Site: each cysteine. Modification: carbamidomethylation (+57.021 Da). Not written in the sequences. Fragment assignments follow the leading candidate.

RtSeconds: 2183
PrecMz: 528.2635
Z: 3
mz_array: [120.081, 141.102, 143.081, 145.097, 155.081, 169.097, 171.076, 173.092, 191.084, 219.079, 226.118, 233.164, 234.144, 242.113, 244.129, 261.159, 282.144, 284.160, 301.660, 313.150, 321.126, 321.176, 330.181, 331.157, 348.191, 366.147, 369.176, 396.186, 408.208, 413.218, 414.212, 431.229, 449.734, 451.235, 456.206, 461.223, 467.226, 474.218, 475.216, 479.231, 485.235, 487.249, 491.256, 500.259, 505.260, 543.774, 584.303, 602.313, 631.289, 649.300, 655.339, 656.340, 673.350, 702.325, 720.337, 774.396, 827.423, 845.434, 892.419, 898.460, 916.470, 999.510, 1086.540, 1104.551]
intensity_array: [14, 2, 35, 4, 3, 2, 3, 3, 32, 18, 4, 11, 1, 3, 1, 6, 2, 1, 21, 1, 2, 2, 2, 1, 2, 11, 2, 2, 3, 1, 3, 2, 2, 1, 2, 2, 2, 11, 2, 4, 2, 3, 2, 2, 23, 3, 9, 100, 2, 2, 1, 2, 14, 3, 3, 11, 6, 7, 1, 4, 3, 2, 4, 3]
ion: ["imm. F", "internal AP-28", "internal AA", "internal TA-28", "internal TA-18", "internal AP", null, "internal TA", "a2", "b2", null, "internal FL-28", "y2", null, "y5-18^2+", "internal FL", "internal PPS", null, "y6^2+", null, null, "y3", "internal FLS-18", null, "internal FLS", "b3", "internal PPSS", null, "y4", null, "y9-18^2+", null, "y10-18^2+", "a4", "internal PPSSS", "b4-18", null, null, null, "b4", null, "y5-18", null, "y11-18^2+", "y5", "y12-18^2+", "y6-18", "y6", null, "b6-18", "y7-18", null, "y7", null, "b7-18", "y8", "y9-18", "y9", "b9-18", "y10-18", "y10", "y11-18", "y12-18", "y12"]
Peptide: SMFLSTAATAPPSSSK
Estimated confidence: secure, 99%
Next best: nothing close
Elemental formula: C68H111N17O24S
Theoretical neutral mass: 1581.7709 Da
From protein: Serine/threonine-protein kinase PAK 6 (PAK6, Q9NQU5)
Residues: 263-278
Taxon: Homo sapiens
Measured neutral mass: 1581.769 Da

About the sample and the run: The sample originates from Homo sapiens. Enzymatic digestion was performed using trypsin. Precursors were fragmented using HCD.